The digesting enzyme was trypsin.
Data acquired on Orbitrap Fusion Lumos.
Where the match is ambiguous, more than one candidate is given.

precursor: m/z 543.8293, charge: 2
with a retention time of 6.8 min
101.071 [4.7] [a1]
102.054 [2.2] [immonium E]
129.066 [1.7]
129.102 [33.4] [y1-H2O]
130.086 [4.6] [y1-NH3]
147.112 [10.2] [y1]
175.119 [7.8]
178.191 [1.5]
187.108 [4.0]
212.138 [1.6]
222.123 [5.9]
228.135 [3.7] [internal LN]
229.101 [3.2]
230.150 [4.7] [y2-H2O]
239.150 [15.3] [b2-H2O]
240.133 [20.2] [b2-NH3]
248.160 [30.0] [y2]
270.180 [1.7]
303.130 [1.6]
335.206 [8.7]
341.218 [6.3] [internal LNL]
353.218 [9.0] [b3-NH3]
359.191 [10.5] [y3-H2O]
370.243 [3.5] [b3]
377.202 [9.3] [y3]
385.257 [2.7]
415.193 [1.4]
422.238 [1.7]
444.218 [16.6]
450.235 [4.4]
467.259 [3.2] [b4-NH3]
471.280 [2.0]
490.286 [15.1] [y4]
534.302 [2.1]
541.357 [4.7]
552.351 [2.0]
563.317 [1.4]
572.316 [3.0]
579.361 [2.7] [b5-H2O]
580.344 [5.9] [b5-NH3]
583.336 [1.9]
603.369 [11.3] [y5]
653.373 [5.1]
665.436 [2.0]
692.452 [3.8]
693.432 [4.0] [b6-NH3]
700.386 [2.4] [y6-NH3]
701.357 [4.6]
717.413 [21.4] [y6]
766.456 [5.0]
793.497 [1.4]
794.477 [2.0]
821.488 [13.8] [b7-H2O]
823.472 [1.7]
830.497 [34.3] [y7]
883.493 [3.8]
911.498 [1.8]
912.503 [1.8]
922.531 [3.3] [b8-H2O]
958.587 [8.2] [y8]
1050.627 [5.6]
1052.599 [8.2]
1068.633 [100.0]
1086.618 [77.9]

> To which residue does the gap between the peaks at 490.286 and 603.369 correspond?
The residue matching the gap of 113.083 is leucine or isoleucine (L/I), residue mass 113.084.

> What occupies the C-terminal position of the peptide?
It is lysine (K).

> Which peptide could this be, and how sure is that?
{"QKLNLLETK": "high, 99%"}

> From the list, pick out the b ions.
b3.